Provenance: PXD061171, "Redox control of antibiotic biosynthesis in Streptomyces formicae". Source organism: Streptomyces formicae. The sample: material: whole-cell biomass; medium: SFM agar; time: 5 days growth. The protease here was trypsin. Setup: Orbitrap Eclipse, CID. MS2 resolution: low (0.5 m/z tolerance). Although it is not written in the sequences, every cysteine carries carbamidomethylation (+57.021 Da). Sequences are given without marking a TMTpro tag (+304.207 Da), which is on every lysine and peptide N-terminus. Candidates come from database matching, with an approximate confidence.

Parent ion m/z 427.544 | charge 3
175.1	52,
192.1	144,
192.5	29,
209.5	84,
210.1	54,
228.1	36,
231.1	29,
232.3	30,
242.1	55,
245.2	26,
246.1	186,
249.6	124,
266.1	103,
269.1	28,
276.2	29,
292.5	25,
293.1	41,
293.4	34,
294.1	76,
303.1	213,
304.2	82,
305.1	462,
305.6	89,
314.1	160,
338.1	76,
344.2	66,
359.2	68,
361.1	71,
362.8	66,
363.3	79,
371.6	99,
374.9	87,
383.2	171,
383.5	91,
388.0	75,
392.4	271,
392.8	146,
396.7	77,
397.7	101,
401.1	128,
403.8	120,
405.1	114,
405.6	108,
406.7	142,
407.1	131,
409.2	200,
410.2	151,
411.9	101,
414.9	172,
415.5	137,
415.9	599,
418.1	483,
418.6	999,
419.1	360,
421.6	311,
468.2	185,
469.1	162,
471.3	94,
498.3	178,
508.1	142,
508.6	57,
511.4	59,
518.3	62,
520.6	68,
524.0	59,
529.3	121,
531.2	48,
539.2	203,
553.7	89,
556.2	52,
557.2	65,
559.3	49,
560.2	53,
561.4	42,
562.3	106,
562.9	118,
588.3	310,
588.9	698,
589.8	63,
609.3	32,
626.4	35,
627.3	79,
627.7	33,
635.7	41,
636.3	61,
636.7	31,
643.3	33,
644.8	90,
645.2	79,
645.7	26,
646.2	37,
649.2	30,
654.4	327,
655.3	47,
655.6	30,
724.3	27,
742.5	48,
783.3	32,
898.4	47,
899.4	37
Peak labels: y1 at 175.1 | y2 at 246.1 | y3 at 383.2 | y3^2 at 192.1 | y4 at 498.3 | y4^2 at 249.6 | y5 at 627.3 | y5^2 at 314.1 | y6^2 at 371.6 | y7^2 at 407.1 | b1 at 468.2 | b2 at 539.2 | b3 at 654.4 | b4 at 783.3 | b4^2 at 392.4 | b5 at 898.4 | b6^2 at 518.3 | b7^2 at 553.7 | y2-H2O at 228.1 | y5-H2O^2 at 305.1 | b3-H2O at 636.3 | p-H2O^3 at 421.6 | b3+i at 655.3
Candidates:
  YADEDHAR (0.99)
Modified residues: only the fixed ones
Formula: C48[13C]7H82N14[15N]2O19
Calculated mass: 1279.6118 Da
Share of listed intensity explained: 28%
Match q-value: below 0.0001
Source protein: Chaperone protein DnaK (dnaK, A0A291QBS4)
Taxon: Streptomyces formicae